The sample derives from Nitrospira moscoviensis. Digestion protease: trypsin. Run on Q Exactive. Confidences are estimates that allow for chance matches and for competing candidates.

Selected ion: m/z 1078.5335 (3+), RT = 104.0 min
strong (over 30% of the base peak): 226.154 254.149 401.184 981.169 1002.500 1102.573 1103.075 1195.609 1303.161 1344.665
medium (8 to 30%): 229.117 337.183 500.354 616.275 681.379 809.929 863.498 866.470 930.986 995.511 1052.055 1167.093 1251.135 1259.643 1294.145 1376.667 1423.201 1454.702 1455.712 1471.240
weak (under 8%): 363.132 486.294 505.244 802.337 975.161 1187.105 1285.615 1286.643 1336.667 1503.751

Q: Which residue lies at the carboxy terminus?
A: Arginine, i.e. R.

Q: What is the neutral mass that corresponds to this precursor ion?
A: The neutral mass is 3232.579 Da, from (m/z − 1.00728) × 3.

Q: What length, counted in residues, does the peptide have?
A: The peptide has 28 residues.

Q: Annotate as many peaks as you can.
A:
500.354 → y4
863.498 → y7
681.379 → y11++
809.929 → y13++
866.470 → y14++
930.986 → y15++
995.511 → y16++
1052.055 → y17++
1102.573 → y18++
1167.093 → y19++
1195.609 → y20++
1259.643 → y21++
1303.161 → y22++
1376.667 → y23++
1454.702 → y25++
1002.500 → y26+++
229.117 → b2
1187.105 → y20-NH3++
1251.135 → y21-NH3++
1294.145 → y22-H2O++
1344.665 → y23-CH4SO++
254.149 → internal VPG
363.132 → internal M(+15.99)SQ
401.184 → internal PGVM(+15.99)
616.275 → internal PGVM(+15.99)SQ
1103.075 → y18++ iso1

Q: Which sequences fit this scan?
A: {"EVPGVM(+15.99)SQGETLEELQENIRDAYELVLR": "confident"}